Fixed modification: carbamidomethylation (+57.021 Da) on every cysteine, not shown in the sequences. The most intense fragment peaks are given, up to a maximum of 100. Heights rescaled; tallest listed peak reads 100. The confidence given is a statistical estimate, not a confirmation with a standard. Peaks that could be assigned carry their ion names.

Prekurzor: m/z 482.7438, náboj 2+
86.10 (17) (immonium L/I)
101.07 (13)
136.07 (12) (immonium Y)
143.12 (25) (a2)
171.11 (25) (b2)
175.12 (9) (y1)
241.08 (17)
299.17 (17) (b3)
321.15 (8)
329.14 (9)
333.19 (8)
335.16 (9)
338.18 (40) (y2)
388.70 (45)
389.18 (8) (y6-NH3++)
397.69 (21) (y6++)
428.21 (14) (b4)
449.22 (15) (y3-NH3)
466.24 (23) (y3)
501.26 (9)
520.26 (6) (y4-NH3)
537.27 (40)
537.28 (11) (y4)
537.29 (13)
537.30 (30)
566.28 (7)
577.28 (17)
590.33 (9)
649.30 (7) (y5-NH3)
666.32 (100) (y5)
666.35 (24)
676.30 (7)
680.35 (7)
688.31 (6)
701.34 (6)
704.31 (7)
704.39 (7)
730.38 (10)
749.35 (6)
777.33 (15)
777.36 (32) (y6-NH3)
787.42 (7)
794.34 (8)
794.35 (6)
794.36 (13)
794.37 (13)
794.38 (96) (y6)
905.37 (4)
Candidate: GLQEAQYR
ID confidence: firm, 99%
Mods: none
Formula: C41H65N13O14
Calculated mass: 963.4774 Da
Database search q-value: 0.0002
From protein: Probable ATP-dependent RNA helicase DDX10 (DDX10, Q13206)
Residues: 83-90
Measured neutral mass: 963.473 Da
Stretches of unproven order: G1-L2

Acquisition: The sample comes from Homo sapiens. Sample conditions: material: induced pluripotent stem cells; strain: 32R1-P32. Proteins were proteolysed with trypsin. Spectra from TripleTOF 5600.